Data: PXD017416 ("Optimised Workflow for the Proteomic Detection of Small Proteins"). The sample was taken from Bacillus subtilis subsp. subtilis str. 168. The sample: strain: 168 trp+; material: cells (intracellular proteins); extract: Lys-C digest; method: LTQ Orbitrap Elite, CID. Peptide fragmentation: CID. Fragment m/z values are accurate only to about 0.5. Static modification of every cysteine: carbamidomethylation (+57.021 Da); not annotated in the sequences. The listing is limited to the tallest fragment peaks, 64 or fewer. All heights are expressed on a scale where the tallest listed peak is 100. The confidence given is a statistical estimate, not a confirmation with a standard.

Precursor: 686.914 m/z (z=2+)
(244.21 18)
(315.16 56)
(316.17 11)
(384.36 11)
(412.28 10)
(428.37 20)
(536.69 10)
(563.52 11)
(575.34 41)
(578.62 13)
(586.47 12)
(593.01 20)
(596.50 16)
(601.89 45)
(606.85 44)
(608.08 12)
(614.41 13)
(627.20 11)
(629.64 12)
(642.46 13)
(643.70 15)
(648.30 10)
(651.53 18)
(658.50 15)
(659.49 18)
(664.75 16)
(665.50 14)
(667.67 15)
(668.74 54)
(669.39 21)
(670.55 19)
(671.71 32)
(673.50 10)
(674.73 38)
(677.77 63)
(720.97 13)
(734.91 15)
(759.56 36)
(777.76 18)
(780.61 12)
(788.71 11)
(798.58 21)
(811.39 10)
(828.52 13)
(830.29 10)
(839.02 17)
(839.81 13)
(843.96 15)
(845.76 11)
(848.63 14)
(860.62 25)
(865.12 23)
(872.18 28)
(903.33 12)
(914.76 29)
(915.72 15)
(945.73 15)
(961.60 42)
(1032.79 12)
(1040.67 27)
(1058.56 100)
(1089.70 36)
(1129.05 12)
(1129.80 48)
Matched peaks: b11 at 1058.56 | p-H2O++ at 677.77 | y3 at 315.16 | b12 at 1129.80 | y12++ at 601.89 | y9 at 961.60 | y5 at 575.34 | y7 at 759.56 | y11 at 1089.70 | b11-H2O at 1040.67 | y8 at 860.62 | b9 at 798.58 | y4 at 428.37 | y2 at 244.21 | b7-H2O at 596.50 | b10 at 945.73 | y13++ at 658.50 | b7 at 614.41 | a7 at 586.47 | b9-H2O at 780.61 | y10 at 1032.79 | a5 at 384.36 | b5 at 412.28
ID: GIIGATTALFLAPK (very high, 99%)
Modified residues: none
Chemical formula: C65H109N15O17
Theoretical neutral mass: 1371.8126 Da
Backbone bonds with an ion: 11 of 13
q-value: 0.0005
Observed mass: 1371.813 Da
Order not fixed by the main ion series: A8-L9, P13-K14